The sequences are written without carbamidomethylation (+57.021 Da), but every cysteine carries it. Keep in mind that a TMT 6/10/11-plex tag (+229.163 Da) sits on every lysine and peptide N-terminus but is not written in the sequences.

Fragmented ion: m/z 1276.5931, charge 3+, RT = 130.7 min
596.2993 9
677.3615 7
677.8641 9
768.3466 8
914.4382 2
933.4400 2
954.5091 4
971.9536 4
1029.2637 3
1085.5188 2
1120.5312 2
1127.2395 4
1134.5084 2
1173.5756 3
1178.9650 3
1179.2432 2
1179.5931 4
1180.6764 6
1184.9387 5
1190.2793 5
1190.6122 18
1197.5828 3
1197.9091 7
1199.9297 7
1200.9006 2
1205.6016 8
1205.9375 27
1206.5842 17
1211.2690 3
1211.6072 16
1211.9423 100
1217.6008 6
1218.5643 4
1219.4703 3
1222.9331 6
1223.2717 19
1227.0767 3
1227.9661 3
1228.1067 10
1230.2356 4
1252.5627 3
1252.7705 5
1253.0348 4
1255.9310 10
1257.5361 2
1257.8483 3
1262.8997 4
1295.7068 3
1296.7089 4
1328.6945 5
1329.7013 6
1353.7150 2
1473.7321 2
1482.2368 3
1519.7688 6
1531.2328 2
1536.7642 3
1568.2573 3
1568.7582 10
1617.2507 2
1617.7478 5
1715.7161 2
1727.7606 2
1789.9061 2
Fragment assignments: 954.51 (y6); 1180.68 (y8); 1295.71 (y9); 596.30 (b3); 768.35 (b5); 1353.72 (b8); 677.36 (b8(2+)); 677.86 (b8(2+) 13C); 1296.71 (y9 13C)
Top hit: HNDGDKIDEQM[+15.9949]S[+79.9663]DINS[+79.9663]VDLINEFTSK [0.60]

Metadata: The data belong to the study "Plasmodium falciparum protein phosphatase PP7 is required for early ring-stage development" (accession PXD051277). Material from Plasmodium falciparum 3D7 was analysed. Sample details: strain: 3D7 DiCre PP7-HA:loxP; material: schizonts (saponin-lysed parasite pellet); medium: RPMI 1640 with Albumax II in human erythrocytes; extract: SMOAC phosphopeptide enrichment, basic reversed-phase fractionation; tmt channels: vehicle (DMSO) vs rapamycin-induced PP7 disruption, 5 each; fraction: fraction 4. Digested with trypsin. MS instrument: Orbitrap Eclipse | fragmentation: CID.